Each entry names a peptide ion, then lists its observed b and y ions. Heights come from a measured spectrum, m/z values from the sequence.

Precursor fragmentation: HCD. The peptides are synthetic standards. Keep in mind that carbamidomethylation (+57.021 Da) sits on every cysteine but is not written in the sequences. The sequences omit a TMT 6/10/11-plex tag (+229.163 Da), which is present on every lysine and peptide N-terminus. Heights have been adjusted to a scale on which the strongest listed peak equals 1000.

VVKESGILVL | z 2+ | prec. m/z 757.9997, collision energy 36
231.170 ... 40 = y2, 329.239 ... 70 = b1,
428.307 ... 30 = b2, 501.323 ... 60 = b5^2,
529.834 ... 410 = b6^2, 586.376 ... 870 = b7^2,
642.918 ... 1000 = b8^2, 692.452 ... 330 = b9^2,
914.608 ... 10 = b4, 1058.661 ... 30 = b6,
1087.692 ... 10 = y8, 1171.745 ... 30 = b7,
1186.761 ... 20 = y9, 1284.829 ... 10 = b8

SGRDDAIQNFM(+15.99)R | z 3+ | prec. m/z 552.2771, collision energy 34
175.119 ... 110 = y1, 265.666 ... 40 = b3^2,
323.180 ... 140 = b4^2, 380.693 ... 1000 = b5^2,
416.212 ... 90 = b6^2, 472.754 ... 80 = b7^2,
536.783 ... 140 = b8^2, 583.266 ... 30 = y4,
593.804 ... 210 = b9^2, 667.339 ... 130 = b10^2,
711.324 ... 50 = y5, 740.856 ... 40 = b11^2,
824.408 ... 20 = y6, 895.445 ... 70 = y7

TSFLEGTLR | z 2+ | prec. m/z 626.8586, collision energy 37
175.119 ... 1000 = y1, 288.203 ... 110 = y2,
331.218 ... 280 = b1, 389.251 ... 40 = y3,
418.250 ... 260 = b2, 446.272 ... 860 = y4,
565.318 ... 760 = b3, 575.315 ... 130 = y5,
678.402 ... 690 = b4, 688.399 ... 150 = y6,
807.445 ... 630 = b5, 835.467 ... 170 = y7,
864.466 ... 460 = b6, 922.499 ... 550 = y8,
965.514 ... 440 = b7

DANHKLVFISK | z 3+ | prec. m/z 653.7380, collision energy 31
345.197 ... 130 = b1, 376.276 ... 160 = y1,
416.234 ... 50 = b2, 463.308 ... 290 = y2,
512.801 ... 440 = b5^2, 530.277 ... 90 = b3,
569.343 ... 550 = b6^2, 576.392 ... 230 = y3,
618.877 ... 1000 = b7^2, 667.336 ... 100 = b4,
692.411 ... 440 = b8^2, 715.468 ... 130 = y8^2,
723.460 ... 620 = y4, 748.953 ... 250 = b9^2,
772.490 ... 80 = y9^2, 792.469 ... 80 = b10^2,
808.008 ... 250 = y10^2, 822.529 ... 260 = y5,
935.613 ... 180 = y6

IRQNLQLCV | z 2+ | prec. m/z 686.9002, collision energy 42
118.086 ... 30 = y1, 278.117 ... 430 = y2,
343.254 ... 150 = b1, 371.232 ... 310 = b4^2,
391.201 ... 20 = y3, 427.774 ... 270 = b5^2,
491.803 ... 1000 = b6^2, 499.355 ... 110 = b2,
548.345 ... 110 = b7^2, 627.414 ... 30 = b3,
628.361 ... 30 = b8^2, 741.457 ... 130 = b4,
854.541 ... 190 = b5, 982.600 ... 240 = b6,
1095.684 ... 50 = b7

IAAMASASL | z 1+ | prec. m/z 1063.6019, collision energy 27
343.254 ... 350 = b1, 414.291 ... 370 = b2,
485.328 ... 570 = b3, 616.369 ... 840 = b4,
687.406 ... 1000 = b5, 721.355 ... 40 = y8,
774.438 ... 830 = b6, 845.475 ... 880 = b7,
932.507 ... 720 = b8

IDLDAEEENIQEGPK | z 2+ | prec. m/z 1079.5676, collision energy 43
343.254 ... 340 = b1, 376.276 ... 260 = y1,
458.281 ... 1000 = b2, 473.328 ... 380 = y2,
530.350 ... 530 = y3, 571.365 ... 120 = b3,
659.393 ... 140 = y4, 686.392 ... 760 = b4,
757.429 ... 200 = b5, 787.451 ... 40 = y5,
886.472 ... 220 = b6, 1015.515 ... 160 = b7,
1144.557 ... 60 = b8, 1258.600 ... 110 = b9

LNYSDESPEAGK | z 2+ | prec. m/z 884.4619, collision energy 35
376.276 ... 1000 = y1, 433.297 ... 600 = y2,
504.334 ... 570 = y3, 633.377 ... 80 = y4,
707.393 ... 230 = b4, 730.430 ... 880 = y5,
817.462 ... 420 = y6, 822.419 ... 890 = b5,
946.504 ... 430 = y7, 951.462 ... 440 = b6,
1038.494 ... 380 = b7, 1061.531 ... 190 = y8,
1264.589 ... 170 = b9, 1335.627 ... 60 = b10,
1392.648 ... 50 = b11

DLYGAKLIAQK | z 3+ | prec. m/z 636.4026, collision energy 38
345.197 ... 860 = b1, 376.276 ... 450 = y1,
458.281 ... 430 = b2, 504.334 ... 350 = y2,
553.834 ... 760 = b6^2, 575.371 ... 1000 = y3,
579.902 ... 150 = y6^2, 610.376 ... 840 = b7^2,
615.421 ... 100 = y7^2, 621.345 ... 290 = b3,
643.932 ... 420 = y8^2, 666.918 ... 580 = b8^2,
678.366 ... 130 = b4, 688.456 ... 500 = y4,
702.437 ... 280 = b9^2, 725.463 ... 400 = y9^2,
749.403 ... 170 = b5, 766.466 ... 280 = b10^2,
782.005 ... 570 = y10^2, 801.540 ... 290 = y5,
1219.745 ... 40 = b7, 1332.829 ... 40 = b8,
1403.866 ... 40 = b9

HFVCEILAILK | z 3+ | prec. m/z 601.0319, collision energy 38
257.652 ... 30 = b2^2, 307.187 ... 70 = b3^2,
367.229 ... 70 = b1, 376.276 ... 540 = y1,
387.202 ... 200 = b4^2, 451.723 ... 1000 = b5^2,
489.360 ... 660 = y2, 508.265 ... 350 = b6^2,
514.298 ... 150 = b2, 564.807 ... 60 = b7^2,
602.444 ... 330 = y3, 613.366 ... 280 = b3,
673.481 ... 420 = y4, 773.397 ... 60 = b4,
786.565 ... 170 = y5, 902.439 ... 330 = b5,
1015.523 ... 100 = b6, 1128.607 ... 40 = b7,
1199.644 ... 20 = b8

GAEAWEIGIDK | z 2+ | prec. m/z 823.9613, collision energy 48
287.192 ... 410 = b1, 358.229 ... 440 = b2,
376.276 ... 480 = y1, 487.271 ... 1000 = b3,
491.303 ... 90 = y2, 558.308 ... 600 = b4,
604.387 ... 30 = y3, 661.408 ... 80 = y4,
744.388 ... 170 = b5, 774.492 ... 30 = y5,
873.430 ... 150 = b6, 986.514 ... 10 = b7,
1043.536 ... 10 = b8